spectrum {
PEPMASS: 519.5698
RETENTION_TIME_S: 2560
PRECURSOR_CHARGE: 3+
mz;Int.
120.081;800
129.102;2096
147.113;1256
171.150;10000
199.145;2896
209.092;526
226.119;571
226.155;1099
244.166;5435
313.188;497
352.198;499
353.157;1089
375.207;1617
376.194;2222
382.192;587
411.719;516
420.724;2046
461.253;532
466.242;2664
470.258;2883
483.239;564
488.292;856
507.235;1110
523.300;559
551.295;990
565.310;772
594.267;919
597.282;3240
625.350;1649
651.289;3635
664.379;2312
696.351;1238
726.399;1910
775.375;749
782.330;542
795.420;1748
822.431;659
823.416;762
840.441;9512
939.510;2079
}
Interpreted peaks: [(376.19, "y4"), (507.24, "y5"), (594.27, "y6"), (651.29, "y7"), (782.33, "y8"), (775.38, "b8"), (226.12, "b2-NH3"), (120.08, "immonium F")]
Rank 1: NKPGGFSSMGSMGSGR (confidence 0.90)
Modifications: none
Elemental formula: C62H101N21O22S2
Mass error: +0.3 ppm
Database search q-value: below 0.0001
Measured neutral mass: 1555.688 Da

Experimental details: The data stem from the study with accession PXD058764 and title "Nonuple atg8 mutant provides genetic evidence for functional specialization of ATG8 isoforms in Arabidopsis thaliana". Sample source (organism): Arabidopsis thaliana. Sample conditions: strain: Col-0; material: seedlings, 7-day-old; extract: streptavidin pull-down of biotinylated proteins, on-bead trypsin digest. Proteolytic enzyme: trypsin. Fragmentation was carried out by HCD, with Orbitrap Exploris 480 as the instrument.